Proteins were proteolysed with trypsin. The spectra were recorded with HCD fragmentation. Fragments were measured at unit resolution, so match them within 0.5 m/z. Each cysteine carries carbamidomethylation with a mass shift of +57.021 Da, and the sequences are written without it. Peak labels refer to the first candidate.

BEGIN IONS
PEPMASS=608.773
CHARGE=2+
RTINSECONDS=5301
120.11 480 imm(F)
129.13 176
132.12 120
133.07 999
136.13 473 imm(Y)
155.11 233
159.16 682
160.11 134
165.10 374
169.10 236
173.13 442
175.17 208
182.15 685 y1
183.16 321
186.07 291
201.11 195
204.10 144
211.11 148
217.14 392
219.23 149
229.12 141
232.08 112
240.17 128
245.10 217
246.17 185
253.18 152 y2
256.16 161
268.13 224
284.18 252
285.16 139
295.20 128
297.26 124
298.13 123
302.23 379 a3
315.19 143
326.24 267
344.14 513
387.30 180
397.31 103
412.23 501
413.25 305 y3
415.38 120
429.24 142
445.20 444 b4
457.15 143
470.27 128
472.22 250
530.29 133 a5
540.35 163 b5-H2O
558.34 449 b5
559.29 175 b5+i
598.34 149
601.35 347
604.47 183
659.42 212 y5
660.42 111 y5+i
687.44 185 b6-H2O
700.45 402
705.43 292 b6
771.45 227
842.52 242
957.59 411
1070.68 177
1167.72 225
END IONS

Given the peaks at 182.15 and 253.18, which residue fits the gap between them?
Measured gap 71.03 versus residue mass 71.04: a match to alanine (A).

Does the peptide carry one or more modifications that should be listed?
No, nothing to report.

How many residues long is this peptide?
A total of 10 residues.

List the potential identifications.
TPMDIFVCAY
Conf.: near certain, 99%

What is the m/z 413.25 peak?
m/z 413.25 corresponds to y3, i.e. the last 3 residues (CAY), charge 1+.